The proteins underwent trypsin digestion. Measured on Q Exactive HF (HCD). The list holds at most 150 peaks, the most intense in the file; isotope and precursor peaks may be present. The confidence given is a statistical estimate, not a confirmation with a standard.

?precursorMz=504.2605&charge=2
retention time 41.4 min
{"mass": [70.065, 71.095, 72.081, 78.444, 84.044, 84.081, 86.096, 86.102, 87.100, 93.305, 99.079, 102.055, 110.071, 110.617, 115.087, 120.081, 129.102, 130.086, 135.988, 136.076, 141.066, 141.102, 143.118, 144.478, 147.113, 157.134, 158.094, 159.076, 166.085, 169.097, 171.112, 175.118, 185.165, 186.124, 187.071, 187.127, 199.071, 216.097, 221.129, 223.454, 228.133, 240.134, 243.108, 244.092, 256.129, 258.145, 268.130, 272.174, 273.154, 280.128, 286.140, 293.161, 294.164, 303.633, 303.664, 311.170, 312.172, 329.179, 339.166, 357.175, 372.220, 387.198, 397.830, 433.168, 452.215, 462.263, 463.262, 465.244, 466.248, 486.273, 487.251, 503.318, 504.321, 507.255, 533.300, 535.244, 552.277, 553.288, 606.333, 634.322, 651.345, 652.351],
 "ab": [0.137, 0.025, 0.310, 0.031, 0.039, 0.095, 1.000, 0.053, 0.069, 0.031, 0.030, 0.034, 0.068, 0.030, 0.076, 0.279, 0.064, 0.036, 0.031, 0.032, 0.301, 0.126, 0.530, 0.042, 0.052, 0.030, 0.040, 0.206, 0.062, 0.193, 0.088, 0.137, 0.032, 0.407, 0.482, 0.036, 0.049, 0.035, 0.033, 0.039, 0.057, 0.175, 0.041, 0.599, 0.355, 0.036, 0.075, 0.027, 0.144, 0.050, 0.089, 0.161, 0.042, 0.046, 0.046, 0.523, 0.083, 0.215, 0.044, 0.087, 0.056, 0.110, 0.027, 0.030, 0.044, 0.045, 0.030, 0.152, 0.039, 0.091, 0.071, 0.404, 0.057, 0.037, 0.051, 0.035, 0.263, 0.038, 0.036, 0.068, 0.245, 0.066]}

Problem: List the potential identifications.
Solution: ADGIVSK(cam)NF, highly likely

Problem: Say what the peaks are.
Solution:
* 72.08 = imm V
* 86.10 = imm L/I
* 87.10 = imm L/I+i
* 120.08 = imm F
* 143.12 = internal-GI-CO
* 159.08 = a2
* 166.09 = y1
* 171.11 = internal-GI
* 187.07 = b2
* 216.10 = a3
* 244.09 = b3
* 268.13 = y4-NH3²⁺
* 273.15 = internal-SK(cam)
* 280.13 = y2
* 286.14 = internal-DGI
* 329.18 = a4
* 339.17 = b4-H2O
* 357.18 = b4
* 372.22 = internal-VSK(cam)
* 387.20 = internal-SK(cam)N
* 465.24 = y3
* 466.25 = y3+i
* 535.24 = y4-NH3
* 552.28 = y4
* 634.32 = y5-NH3
* 651.35 = y5
* 652.35 = y5+i

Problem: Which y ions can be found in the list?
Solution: y1, y2, y3, y4 and y5.